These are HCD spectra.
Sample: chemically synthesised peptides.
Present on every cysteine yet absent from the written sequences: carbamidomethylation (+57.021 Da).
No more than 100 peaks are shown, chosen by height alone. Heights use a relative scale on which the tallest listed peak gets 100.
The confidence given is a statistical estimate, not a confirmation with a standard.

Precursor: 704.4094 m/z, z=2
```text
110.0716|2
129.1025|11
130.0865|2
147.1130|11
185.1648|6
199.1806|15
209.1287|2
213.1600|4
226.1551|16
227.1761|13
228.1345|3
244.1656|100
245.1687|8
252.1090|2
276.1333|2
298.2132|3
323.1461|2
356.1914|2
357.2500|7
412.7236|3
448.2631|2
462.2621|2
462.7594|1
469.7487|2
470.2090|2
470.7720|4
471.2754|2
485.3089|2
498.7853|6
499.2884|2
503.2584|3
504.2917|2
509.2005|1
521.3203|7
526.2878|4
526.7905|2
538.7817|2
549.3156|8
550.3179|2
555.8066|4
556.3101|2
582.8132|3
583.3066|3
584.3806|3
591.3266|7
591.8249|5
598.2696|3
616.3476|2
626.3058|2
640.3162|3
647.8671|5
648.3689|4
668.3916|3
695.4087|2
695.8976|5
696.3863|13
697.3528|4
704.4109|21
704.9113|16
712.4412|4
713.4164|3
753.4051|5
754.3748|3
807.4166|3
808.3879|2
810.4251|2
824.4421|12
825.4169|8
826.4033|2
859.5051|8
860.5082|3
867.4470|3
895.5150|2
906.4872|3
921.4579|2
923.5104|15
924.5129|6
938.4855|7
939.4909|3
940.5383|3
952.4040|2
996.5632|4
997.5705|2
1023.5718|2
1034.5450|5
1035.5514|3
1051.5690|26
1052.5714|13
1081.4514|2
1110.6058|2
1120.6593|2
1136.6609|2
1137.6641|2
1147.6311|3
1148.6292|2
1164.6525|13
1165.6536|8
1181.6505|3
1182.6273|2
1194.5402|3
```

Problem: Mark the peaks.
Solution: 147.11 = y1, 244.17 = y2, 357.25 = y3, 485.31 = y4, 584.38 = y5, 712.44 = y6, 859.51 = y7, 996.56 = y8, 498.79 = y8++, 1110.61 = y9, 555.81 = y9++, 1181.65 = y10, 591.33 = y10++, 647.87 = y11++, 227.18 = b2, 298.21 = b3, 549.32 = b5, 696.39 = b6, 824.44 = b7, 412.72 = b7++, 923.51 = b8, 462.26 = b8++, 1051.57 = b9, 526.29 = b9++, 1164.65 = b10, 129.10 = y1-H2O, 130.09 = y1-NH3, 226.16 = y2-H2O, 582.81 = y10-NH3++, 807.42 = b7-NH3, 906.49 = b8-NH3, 1034.55 = b9-NH3, 1147.63 = b10-NH3, 199.18 = a2, 521.32 = a5, 668.39 = a6, 895.52 = a8, 1023.57 = a9, 1136.66 = a10, 695.41 = parent-H2O++, 695.90 = parent-NH3++, 704.41 = parent++, 228.13 = int. QV, 252.11 = int. NH, 276.13 = int. FQ, 323.15 = int. ANH, 356.19 = int. QVQ, 503.26 = int. FQVQ, 110.07 = imm(H), 245.17 = y2 iso1, 462.76 = b8++ iso1, 499.29 = y8++ iso1, 526.79 = b9++ iso1, 550.32 = b5 iso1, 556.31 = y9++ iso1, 591.82 = y10++ iso1, 648.37 = y11++ iso1, 704.91 = parent++ iso1, 860.51 = y7 iso1, 924.51 = b8 iso1, 997.57 = y8 iso1, 1035.55 = b9-NH3 iso1, 1052.57 = b9 iso1, 1137.66 = a10 iso1, 1148.63 = b10-NH3 iso1, 1165.65 = b10 iso1

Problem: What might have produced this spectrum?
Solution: LLANHFQVQIPK, confident, 99%

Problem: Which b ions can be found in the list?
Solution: b2, b3, b5, b6, b7, b8, b9 and b10.

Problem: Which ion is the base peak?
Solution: The ion y2 accounts for m/z 244.1656: the last 2 residues (PK), charge 1+.

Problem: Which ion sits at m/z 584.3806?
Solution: The ion observed at m/z 584.3806 is y5. It represents the last 5 residues (VQIPK), charge 1+.